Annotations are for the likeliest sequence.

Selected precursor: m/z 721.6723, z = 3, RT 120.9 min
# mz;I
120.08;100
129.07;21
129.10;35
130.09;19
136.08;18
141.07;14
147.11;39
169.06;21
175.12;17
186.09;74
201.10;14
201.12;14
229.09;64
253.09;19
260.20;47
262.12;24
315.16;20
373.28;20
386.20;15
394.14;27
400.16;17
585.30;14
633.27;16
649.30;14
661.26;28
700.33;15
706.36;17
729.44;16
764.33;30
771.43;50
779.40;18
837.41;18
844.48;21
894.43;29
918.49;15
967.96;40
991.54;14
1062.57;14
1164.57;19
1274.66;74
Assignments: {"147.11": "y1", "260.20": "y2", "373.28": "y3", "729.44": "y6", "844.48": "y7", "991.54": "y8", "1062.57": "y9", "1274.66": "y11", "706.36": "y12++", "837.41": "y14++", "894.43": "y15++", "967.96": "y16++", "229.09": "b2", "129.10": "y1-H2O", "130.09": "y1-NH3", "201.10": "a2", "253.09": "int(DH)", "262.12": "int(FN)", "400.16": "int(FDH)", "120.08": "imm F"}
Best hit: (+43.01)-GQFNFDHPDAFDNELILK
How sure: almost certain, 99%
Mods: carbamylation on the N-terminus
Molecular formula: C98H139N25O31
Calculated mass: 2162.0069 Da
Error: -5.5 ppm
Matched intensity: 58%
Bonds covered: 12 of 17
Precursor neutral mass: 2161.995 Da
Residues the ladder does not order: G1-Q2, F5-D6, P8-D9, N13-L15
Likely also present: FMDMFPDASLIR [z=2] - y1 175.12, b3 394.14, y7 771.43, y8 918.49, y10 1164.57

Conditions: This sample is of Homo sapiens origin. Recorded for this sample: run type: fraction series; strain: HEK293; material: cells; dose: 1 mg peptide; fraction: 01. The protease used was trypsin. Note that fragmentation was by HCD.